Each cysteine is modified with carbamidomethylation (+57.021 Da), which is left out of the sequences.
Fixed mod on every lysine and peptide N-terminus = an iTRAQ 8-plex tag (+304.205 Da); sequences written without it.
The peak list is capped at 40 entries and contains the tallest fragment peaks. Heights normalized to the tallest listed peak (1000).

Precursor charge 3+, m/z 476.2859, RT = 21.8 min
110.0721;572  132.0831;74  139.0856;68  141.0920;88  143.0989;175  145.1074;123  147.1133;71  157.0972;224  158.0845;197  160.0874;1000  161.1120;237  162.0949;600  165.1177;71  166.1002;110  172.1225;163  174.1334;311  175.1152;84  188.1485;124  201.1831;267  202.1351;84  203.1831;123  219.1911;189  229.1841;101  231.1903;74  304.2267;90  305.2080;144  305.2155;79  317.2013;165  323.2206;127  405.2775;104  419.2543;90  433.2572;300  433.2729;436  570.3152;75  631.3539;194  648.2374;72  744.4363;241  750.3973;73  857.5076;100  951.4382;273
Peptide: QHLLSLQQR
Reliability: 95%
PTMs: only the fixed ones; Molecular formula: C55[13C]7H107N20[15N]O17; Share of listed intensity explained: 25%; Bond coverage: 4 of 8; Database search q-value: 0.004; Organism: Mus musculus; Observed mass: 1425.836 Da; Residues whose order the peaks leave open: S5-R9
Peak labels:
* 631.35 = y5
* 744.44 = y6
* 857.51 = y7
* 433.27 = b1
* 433.26 = b5-H2O++
* 405.28 = a1
* 110.07 = imm. H

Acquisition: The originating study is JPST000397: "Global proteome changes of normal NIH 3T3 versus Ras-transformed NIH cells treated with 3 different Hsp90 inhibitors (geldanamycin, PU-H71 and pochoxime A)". The sample is from Mus musculus. Sample conditions: material: cultured fibroblast cells; time: 24 h treatment; medium: DMEM with 10% fetal bovine serum; mixed in run: normal NIH-3T3 and Ras-transformed NIH-3T3 cells treated with vehicle (DMSO), geldanamycin, PU-H71 or pochoxime A. Digest: trypsin. The instrument was TripleTOF 5600.